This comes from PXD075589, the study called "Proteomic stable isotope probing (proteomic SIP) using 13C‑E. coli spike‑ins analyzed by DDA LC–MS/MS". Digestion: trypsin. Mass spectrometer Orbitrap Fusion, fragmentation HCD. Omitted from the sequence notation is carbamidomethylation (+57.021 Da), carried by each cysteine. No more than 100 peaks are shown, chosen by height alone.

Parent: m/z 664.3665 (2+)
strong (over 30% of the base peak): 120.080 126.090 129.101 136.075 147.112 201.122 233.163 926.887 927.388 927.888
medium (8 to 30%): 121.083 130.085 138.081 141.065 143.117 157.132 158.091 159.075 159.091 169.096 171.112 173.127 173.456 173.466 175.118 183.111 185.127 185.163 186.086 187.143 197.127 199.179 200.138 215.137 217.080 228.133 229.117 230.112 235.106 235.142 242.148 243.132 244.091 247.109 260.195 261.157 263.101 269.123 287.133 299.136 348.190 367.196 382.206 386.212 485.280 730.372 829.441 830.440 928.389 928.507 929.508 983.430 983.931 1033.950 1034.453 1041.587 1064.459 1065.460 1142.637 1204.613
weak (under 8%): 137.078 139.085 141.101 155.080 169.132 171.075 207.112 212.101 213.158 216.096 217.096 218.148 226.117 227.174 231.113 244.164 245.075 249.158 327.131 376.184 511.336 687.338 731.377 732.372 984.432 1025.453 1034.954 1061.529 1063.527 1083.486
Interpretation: NATLVVSYIGYK
Estimated confidence: very high, 99%
Modifications: none | Molecular formula: C62H98N14O18 | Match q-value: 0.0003 | Observed mass: 1326.718 Da
Ion assignments: 147.112 is y1 | 367.196 is y3 | 730.372 is y6 | 829.441 is y7 | 928.507 is y8 | 1041.587 is y9 | 1142.637 is y10 | 186.086 is b2 | 287.133 is b3 | 129.101 is y1-H2O | 130.085 is y1-NH3 | 269.123 is b3-H2O | 382.206 is b4-H2O | 158.091 is a2 | 136.075 is imm. Y | 137.078 is imm. Y 13C | 731.377 is y6 13C | 830.440 is y7 13C | 929.508 is y8 13C